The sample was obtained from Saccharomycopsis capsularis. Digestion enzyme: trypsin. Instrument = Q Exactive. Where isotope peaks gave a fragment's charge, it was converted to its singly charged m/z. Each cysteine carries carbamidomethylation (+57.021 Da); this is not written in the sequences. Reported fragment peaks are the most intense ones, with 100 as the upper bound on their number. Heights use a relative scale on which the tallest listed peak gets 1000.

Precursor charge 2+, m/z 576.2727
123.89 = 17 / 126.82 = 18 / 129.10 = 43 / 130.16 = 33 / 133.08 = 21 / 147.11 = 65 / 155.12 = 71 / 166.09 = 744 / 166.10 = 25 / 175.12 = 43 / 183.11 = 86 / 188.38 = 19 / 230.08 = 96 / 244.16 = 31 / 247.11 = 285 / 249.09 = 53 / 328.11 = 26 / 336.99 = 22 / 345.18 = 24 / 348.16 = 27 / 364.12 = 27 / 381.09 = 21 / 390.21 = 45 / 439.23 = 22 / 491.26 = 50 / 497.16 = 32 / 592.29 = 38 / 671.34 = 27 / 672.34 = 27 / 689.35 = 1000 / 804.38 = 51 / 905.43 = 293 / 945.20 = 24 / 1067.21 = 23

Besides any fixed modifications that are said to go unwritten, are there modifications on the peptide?
Yes, the peptide carries oxidation on M2.

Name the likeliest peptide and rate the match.
VM(+15.99)TDPTTGASR, probability 0.99

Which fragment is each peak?
175.12: y1; 183.11: b2-64; 247.11: b2; 249.09: internal M(+15.99)T; 345.18: y7(2+); 348.16: b3; 364.12: internal M(+15.99)TD; 390.21: y4; 491.26: y5; 671.34: y7-18; 689.35: y7; 804.38: y8; 905.43: y9